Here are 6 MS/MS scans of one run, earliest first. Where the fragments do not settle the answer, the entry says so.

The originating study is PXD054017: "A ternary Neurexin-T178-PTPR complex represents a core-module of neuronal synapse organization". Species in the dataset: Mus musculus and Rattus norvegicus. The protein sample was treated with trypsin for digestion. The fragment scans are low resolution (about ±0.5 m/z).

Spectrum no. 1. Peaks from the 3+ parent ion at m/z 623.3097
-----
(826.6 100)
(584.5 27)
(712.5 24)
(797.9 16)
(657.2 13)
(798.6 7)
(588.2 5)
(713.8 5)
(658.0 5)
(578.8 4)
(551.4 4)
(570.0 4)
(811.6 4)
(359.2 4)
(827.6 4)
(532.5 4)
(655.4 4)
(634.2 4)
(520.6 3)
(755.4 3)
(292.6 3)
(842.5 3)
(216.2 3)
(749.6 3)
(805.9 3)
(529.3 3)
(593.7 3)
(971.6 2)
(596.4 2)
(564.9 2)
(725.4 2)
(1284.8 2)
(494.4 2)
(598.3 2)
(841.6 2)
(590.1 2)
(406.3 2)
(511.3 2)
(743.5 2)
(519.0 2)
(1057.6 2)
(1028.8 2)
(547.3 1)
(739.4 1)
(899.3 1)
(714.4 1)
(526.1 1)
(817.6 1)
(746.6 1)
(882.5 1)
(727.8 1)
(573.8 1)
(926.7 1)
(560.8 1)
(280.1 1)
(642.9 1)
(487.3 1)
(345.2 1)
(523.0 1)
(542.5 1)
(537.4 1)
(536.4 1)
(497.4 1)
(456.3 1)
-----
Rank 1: EKPLSGGD(cam)SEVGAPQPSR
Probability correct: 0.40
Other candidates: EKPLSGGDSE(cam)VGAPQPSR (0.30)
Marked peaks (best match):
-----
(826.6 100) [unknown]
(584.5 27) [y5]
(712.5 24) [y7]
(797.9 16) [unknown]
(657.2 13) [y13²⁺]
(798.6 7) [unknown]
(588.2 5) [unknown]
(713.8 5) [unknown]
(658.0 5) [unknown]
(578.8 4) [b11²⁺]
(551.4 4) [unknown]
(570.0 4) [b11-H2O²⁺]
(811.6 4) [y8]
(359.2 4) [y3]
(827.6 4) [unknown]
(532.5 4) [unknown]
(655.4 4) [y6]
(634.2 4) [unknown]
(520.6 3) [b10-H2O²⁺]
(755.4 3) [b15²⁺]
(292.6 3) [unknown]
(842.5 3) [unknown]
(216.2 3) [unknown]
(749.6 3) [unknown]
(805.9 3) [y16²⁺]
(529.3 3) [b10²⁺]
(593.7 3) [unknown]
(971.6 2) [unknown]
(596.4 2) [unknown]
(564.9 2) [unknown]
(725.4 2) [unknown]
(1284.8 2) [unknown]
(494.4 2) [unknown]
(598.3 2) [unknown]
(841.6 2) [unknown]
(590.1 2) [unknown]
(406.3 2) [unknown]
(511.3 2) [unknown]
(743.5 2) [unknown]
(519.0 2) [unknown]
(1057.6 2) [unknown]
(1028.8 2) [unknown]
(547.3 1) [unknown]
(739.4 1) [unknown]
(899.3 1) [unknown]
(714.4 1) [unknown]
(526.1 1) [unknown]
(817.6 1) [unknown]
(746.6 1) [unknown]
(882.5 1) [unknown]
(727.8 1) [unknown]
(573.8 1) [unknown]
(926.7 1) [unknown]
(560.8 1) [unknown]
(280.1 1) [unknown]
(642.9 1) [unknown]
(487.3 1) [unknown]
(345.2 1) [unknown]
(523.0 1) [unknown]
(542.5 1) [unknown]
(537.4 1) [unknown]
(536.4 1) [unknown]
(497.4 1) [unknown]
(456.3 1) [unknown]
-----

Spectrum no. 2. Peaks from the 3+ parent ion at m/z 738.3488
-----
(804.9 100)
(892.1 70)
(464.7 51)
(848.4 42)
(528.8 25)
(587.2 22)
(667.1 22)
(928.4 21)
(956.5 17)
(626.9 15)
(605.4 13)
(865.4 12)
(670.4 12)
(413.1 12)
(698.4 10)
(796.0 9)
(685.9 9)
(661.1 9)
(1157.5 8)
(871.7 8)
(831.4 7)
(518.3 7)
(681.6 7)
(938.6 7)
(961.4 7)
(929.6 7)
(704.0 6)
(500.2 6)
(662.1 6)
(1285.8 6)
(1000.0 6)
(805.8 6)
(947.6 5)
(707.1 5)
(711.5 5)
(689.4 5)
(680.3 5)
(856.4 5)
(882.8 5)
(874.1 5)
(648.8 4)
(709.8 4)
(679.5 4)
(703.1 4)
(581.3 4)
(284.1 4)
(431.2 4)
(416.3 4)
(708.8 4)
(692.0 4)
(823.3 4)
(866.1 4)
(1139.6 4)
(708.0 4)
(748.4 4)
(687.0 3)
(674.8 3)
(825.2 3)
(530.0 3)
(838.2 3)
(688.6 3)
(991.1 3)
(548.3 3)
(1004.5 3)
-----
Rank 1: (fo)-SVSESSPGDSPVKPPEGSSGAAR
Probability correct: 0.80
Other candidates: S(fo)VSESSPGDSPVKPPEGSSGAAR (0.05)
Marked peaks (best match):
-----
(804.9 100) [y17²⁺ or b16²⁺]
(892.1 70) [y19²⁺]
(464.7 51) [y10²⁺]
(848.4 42) [y18²⁺]
(528.8 25) [y11²⁺]
(587.2 22) [b6-H2O or y7-H2O]
(667.1 22) [y21³⁺]
(928.4 21) [y10]
(956.5 17) [y20²⁺]
(626.9 15) [y13²⁺]
(605.4 13) [y7]
(865.4 12) [unknown]
(670.4 12) [y14²⁺]
(413.1 12) [b4-H2O]
(698.4 10) [unknown]
(796.0 9) [b16-H2O²⁺ or y17-H2O²⁺]
(685.9 9) [unknown]
(661.1 9) [unknown]
(1157.5 8) [b12]
(871.7 8) [unknown]
(831.4 7) [y9]
(518.3 7) [b5]
(681.6 7) [unknown]
(938.6 7) [unknown]
(961.4 7) [b10]
(929.6 7) [y10 iso1]
(704.0 6) [unknown]
(500.2 6) [b5-H2O]
(662.1 6) [unknown]
(1285.8 6) [b13]
(1000.0 6) [y21²⁺]
(805.8 6) [unknown]
(947.6 5) [unknown]
(707.1 5) [unknown]
(711.5 5) [unknown]
(689.4 5) [unknown]
(680.3 5) [unknown]
(856.4 5) [b9-H2O]
(882.8 5) [unknown]
(874.1 5) [unknown]
(648.8 4) [unknown]
(709.8 4) [unknown]
(679.5 4) [unknown]
(703.1 4) [unknown]
(581.3 4) [unknown]
(284.1 4) [b3-H2O]
(431.2 4) [b4]
(416.3 4) [y9²⁺]
(708.8 4) [unknown]
(692.0 4) [b14²⁺]
(823.3 4) [unknown]
(866.1 4) [unknown]
(1139.6 4) [b12-H2O]
(708.0 4) [unknown]
(748.4 4) [unknown]
(687.0 3) [unknown]
(674.8 3) [unknown]
(825.2 3) [unknown]
(530.0 3) [unknown]
(838.2 3) [unknown]
(688.6 3) [unknown]
(991.1 3) [unknown]
(548.3 3) [y6]
(1004.5 3) [unknown]
-----

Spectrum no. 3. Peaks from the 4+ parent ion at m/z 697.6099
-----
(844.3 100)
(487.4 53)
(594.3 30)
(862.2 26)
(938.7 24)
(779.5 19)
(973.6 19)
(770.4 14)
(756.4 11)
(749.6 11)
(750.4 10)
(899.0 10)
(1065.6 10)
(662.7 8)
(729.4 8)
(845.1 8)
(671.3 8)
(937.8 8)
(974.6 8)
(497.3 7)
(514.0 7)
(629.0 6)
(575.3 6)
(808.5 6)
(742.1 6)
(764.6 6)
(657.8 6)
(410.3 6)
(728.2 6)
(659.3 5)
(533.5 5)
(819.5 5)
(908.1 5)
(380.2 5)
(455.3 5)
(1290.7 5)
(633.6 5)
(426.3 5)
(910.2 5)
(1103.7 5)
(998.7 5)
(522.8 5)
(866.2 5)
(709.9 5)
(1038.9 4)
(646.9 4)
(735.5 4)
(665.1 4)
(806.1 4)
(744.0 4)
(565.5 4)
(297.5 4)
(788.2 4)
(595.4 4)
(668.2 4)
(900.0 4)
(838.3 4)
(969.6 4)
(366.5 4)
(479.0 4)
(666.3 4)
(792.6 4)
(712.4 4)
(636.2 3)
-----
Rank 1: no reliable match

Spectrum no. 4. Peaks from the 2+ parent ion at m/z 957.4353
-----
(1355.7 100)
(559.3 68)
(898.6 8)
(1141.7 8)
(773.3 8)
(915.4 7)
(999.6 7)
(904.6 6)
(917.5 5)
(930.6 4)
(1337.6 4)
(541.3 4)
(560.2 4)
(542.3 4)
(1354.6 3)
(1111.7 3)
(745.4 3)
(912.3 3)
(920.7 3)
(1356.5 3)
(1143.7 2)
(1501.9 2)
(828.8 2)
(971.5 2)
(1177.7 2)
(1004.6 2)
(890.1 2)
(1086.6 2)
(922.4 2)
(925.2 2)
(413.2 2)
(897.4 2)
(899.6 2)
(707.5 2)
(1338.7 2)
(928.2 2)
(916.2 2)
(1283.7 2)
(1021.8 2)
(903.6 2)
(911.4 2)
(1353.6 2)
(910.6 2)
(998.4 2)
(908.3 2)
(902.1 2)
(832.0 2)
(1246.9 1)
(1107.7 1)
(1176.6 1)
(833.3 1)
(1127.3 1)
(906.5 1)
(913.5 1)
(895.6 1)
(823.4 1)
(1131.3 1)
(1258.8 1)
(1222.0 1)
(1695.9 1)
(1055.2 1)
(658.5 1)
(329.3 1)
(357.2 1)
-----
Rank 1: (fo)-LRDAC(cam)EPESGPDPSTVR
Probability correct: 0.35
Marked peaks:
-----
(1355.7 100) [b12]
(559.3 68) [y5]
(898.6 8) [y9-NH3]
(1141.7 8) [y11]
(773.3 8) [b6]
(915.4 7) [y9]
(999.6 7) [b8]
(904.6 6) [unknown]
(917.5 5) [unknown]
(930.6 4) [unknown]
(1337.6 4) [b12-H2O]
(541.3 4) [y5-H2O]
(560.2 4) [y5 iso1]
(542.3 4) [unknown]
(1354.6 3) [unknown]
(1111.7 3) [unknown]
(745.4 3) [a6]
(912.3 3) [unknown]
(920.7 3) [unknown]
(1356.5 3) [b12 iso1]
(1143.7 2) [b10]
(1501.9 2) [y14]
(828.8 2) [y8]
(971.5 2) [a8]
(1177.7 2) [unknown]
(1004.6 2) [unknown]
(890.1 2) [unknown]
(1086.6 2) [b9]
(922.4 2) [unknown]
(925.2 2) [unknown]
(413.2 2) [b3]
(897.4 2) [unknown]
(899.6 2) [y9-NH3 iso1]
(707.5 2) [unknown]
(1338.7 2) [unknown]
(928.2 2) [unknown]
(916.2 2) [unknown]
(1283.7 2) [unknown]
(1021.8 2) [unknown]
(903.6 2) [unknown]
(911.4 2) [unknown]
(1353.6 2) [unknown]
(910.6 2) [unknown]
(998.4 2) [unknown]
(908.3 2) [unknown]
(902.1 2) [unknown]
(832.0 2) [unknown]
(1246.9 1) [unknown]
(1107.7 1) [unknown]
(1176.6 1) [unknown]
(833.3 1) [unknown]
(1127.3 1) [unknown]
(906.5 1) [unknown]
(913.5 1) [unknown]
(895.6 1) [unknown]
(823.4 1) [unknown]
(1131.3 1) [unknown]
(1258.8 1) [unknown]
(1222.0 1) [unknown]
(1695.9 1) [unknown]
(1055.2 1) [unknown]
(658.5 1) [unknown]
(329.3 1) [unknown]
(357.2 1) [unknown]
-----

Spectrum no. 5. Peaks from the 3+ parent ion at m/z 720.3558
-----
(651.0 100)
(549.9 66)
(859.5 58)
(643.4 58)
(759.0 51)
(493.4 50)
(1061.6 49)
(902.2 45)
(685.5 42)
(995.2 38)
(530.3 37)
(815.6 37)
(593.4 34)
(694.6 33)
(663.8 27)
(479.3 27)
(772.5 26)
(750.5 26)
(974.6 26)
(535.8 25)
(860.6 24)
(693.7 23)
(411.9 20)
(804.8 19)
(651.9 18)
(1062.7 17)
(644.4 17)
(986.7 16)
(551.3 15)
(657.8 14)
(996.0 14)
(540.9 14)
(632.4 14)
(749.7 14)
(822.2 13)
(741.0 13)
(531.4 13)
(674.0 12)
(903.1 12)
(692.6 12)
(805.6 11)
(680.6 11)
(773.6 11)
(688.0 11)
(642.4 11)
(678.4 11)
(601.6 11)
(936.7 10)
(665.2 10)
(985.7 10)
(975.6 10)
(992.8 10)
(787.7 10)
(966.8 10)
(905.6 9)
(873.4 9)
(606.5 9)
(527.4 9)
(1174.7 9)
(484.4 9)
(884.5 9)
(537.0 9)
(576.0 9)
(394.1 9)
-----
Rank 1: GLGEH(cam)RDYLSDSELNQLR
Probability correct: 0.55
Other candidates: GLGE(cam)HRDYLSDSELNQLR (0.15); (cam)-GLGEHRDYLSDSELNQLR (0.05)
Marked peaks (best match):
-----
(651.0 100) [b11²⁺]
(549.9 66) [b9²⁺]
(859.5 58) [y7]
(643.4 58) [y5]
(759.0 51) [b13²⁺]
(493.4 50) [b8²⁺]
(1061.6 49) [y9]
(902.2 45) [y14²⁺]
(685.5 42) [b12-H2O²⁺]
(995.2 38) [y16²⁺]
(530.3 37) [y4]
(815.6 37) [b14²⁺]
(593.4 34) [b10²⁺]
(694.6 33) [b12²⁺]
(663.8 27) [unknown]
(479.3 27) [unknown]
(772.5 26) [y6]
(750.5 26) [unknown]
(974.6 26) [y8]
(535.8 25) [unknown]
(860.6 24) [y7 iso1]
(693.7 23) [unknown]
(411.9 20) [b7²⁺]
(804.8 19) [unknown]
(651.9 18) [unknown]
(1062.7 17) [y9 iso1]
(644.4 17) [y5 iso1]
(986.7 16) [unknown]
(551.3 15) [b5]
(657.8 14) [unknown]
(996.0 14) [unknown]
(540.9 14) [b9-H2O²⁺]
(632.4 14) [unknown]
(749.7 14) [unknown]
(822.2 13) [unknown]
(741.0 13) [unknown]
(531.4 13) [unknown]
(674.0 12) [unknown]
(903.1 12) [unknown]
(692.6 12) [unknown]
(805.6 11) [unknown]
(680.6 11) [unknown]
(773.6 11) [y6 iso1]
(688.0 11) [unknown]
(642.4 11) [unknown]
(678.4 11) [unknown]
(601.6 11) [unknown]
(936.7 10) [b16²⁺]
(665.2 10) [unknown]
(985.7 10) [unknown]
(975.6 10) [y8 iso1]
(992.8 10) [unknown]
(787.7 10) [unknown]
(966.8 10) [y15²⁺]
(905.6 9) [unknown]
(873.4 9) [unknown]
(606.5 9) [unknown]
(527.4 9) [unknown]
(1174.7 9) [y10]
(484.4 9) [unknown]
(884.5 9) [unknown]
(537.0 9) [unknown]
(576.0 9) [unknown]
(394.1 9) [unknown]
-----

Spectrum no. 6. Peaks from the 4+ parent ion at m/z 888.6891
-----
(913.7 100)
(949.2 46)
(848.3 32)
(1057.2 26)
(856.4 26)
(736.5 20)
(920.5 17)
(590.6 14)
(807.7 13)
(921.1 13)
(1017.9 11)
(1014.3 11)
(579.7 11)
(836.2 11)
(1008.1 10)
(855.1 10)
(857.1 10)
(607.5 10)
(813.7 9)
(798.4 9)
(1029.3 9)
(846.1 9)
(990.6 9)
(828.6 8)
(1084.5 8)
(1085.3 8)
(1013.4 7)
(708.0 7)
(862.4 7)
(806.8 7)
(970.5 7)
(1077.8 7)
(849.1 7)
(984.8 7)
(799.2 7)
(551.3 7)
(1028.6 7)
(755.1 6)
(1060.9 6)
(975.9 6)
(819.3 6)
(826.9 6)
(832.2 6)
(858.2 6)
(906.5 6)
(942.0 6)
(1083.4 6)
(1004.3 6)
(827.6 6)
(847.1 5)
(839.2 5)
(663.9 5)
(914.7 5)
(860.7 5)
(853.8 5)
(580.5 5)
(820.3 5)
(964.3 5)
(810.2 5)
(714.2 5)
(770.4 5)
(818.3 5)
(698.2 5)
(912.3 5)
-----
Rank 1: LPHNATTGYEELLSE(cam)AGPAEPTDSSGALQGGLRR
Probability correct: 0.20
Other candidates: LPH(cam)NATTGYEELLSEAGPAEPTDSSGALQGGLRR (0.05)
Marked peaks (best match):
-----
(913.7 100) [unknown]
(949.2 46) [unknown]
(848.3 32) [unknown]
(1057.2 26) [y21²⁺]
(856.4 26) [y17²⁺]
(736.5 20) [unknown]
(920.5 17) [y19²⁺]
(590.6 14) [y18³⁺]
(807.7 13) [unknown]
(921.1 13) [unknown]
(1017.9 11) [unknown]
(1014.3 11) [y10]
(579.7 11) [unknown]
(836.2 11) [unknown]
(1008.1 10) [unknown]
(855.1 10) [unknown]
(857.1 10) [unknown]
(607.5 10) [b11²⁺]
(813.7 9) [unknown]
(798.4 9) [unknown]
(1029.3 9) [unknown]
(846.1 9) [unknown]
(990.6 9) [unknown]
(828.6 8) [unknown]
(1084.5 8) [unknown]
(1085.3 8) [unknown]
(1013.4 7) [unknown]
(708.0 7) [unknown]
(862.4 7) [unknown]
(806.8 7) [unknown]
(970.5 7) [unknown]
(1077.8 7) [unknown]
(849.1 7) [unknown]
(984.8 7) [unknown]
(799.2 7) [unknown]
(551.3 7) [unknown]
(1028.6 7) [unknown]
(755.1 6) [unknown]
(1060.9 6) [unknown]
(975.9 6) [unknown]
(819.3 6) [unknown]
(826.9 6) [unknown]
(832.2 6) [unknown]
(858.2 6) [unknown]
(906.5 6) [unknown]
(942.0 6) [unknown]
(1083.4 6) [unknown]
(1004.3 6) [unknown]
(827.6 6) [unknown]
(847.1 5) [unknown]
(839.2 5) [unknown]
(663.9 5) [unknown]
(914.7 5) [unknown]
(860.7 5) [unknown]
(853.8 5) [unknown]
(580.5 5) [unknown]
(820.3 5) [unknown]
(964.3 5) [unknown]
(810.2 5) [unknown]
(714.2 5) [unknown]
(770.4 5) [unknown]
(818.3 5) [unknown]
(698.2 5) [unknown]
(912.3 5) [unknown]
-----